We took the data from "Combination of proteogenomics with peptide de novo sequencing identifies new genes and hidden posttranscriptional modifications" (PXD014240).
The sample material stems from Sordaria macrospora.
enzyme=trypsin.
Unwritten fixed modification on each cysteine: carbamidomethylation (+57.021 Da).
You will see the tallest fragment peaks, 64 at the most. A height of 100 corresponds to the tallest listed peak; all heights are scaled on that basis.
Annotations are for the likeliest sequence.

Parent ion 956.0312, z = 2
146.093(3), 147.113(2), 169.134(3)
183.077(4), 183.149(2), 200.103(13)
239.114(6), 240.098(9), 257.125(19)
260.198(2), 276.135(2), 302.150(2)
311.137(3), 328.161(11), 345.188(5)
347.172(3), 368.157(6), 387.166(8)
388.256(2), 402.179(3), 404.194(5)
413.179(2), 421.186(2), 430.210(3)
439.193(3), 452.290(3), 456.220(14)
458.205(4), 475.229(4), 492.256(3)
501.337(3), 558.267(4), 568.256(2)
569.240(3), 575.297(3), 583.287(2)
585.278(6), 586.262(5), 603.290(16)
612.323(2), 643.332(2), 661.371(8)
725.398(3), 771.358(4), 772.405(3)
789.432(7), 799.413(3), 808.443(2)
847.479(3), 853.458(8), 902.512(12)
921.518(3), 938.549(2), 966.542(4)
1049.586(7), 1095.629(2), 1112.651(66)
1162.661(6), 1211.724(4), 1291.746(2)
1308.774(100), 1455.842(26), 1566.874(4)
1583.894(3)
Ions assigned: 147.113 (y1); 183.077 (b2-NH3); 200.103 (b2); 257.125 (internal-QQ); 260.198 (y2); 276.135 (internal-QF); 311.137 (b3-NH3); 328.161 (b3); 388.256 (y3); 402.179 (internal-LQC); 404.194 (internal-QQF); 439.193 (b4-NH3); 452.290 (internal-PILQ); 456.220 (b4); 501.337 (y4); 575.297 (a5); 585.278 (b5-H2O); 586.262 (b5-NH3); 603.290 (b5); 612.323 (internal-PILQC); 661.371 (y5); 725.398 (internal-PILQCL); 772.405 (y6-NH3); 789.432 (y6); 799.413 (b7); 902.512 (y7); 1095.629 (y9-NH3); 1112.651 (y9); 1211.724 (y10); 1291.746 (y11-NH3); 1308.774 (y11); 1455.842 (y12); 1566.874 (y13-NH3); 1583.894 (y13)
Leading candidate: AQQQFPVPILQCLQIK, very high
Modifications: only the fixed ones
Chemical formula: C87H143N23O23S
Monoisotopic mass: 1910.0448 Da
Precursor mass error: +1.6 ppm
Intensity explained: 75%
From protein: Replication protein A subunit (SMACR_03113, A0A8S9A2D6)
Organism: Sordaria macrospora
Observed mass: 1910.048 Da
Stretches of unproven order: A1-Q2, P8-I9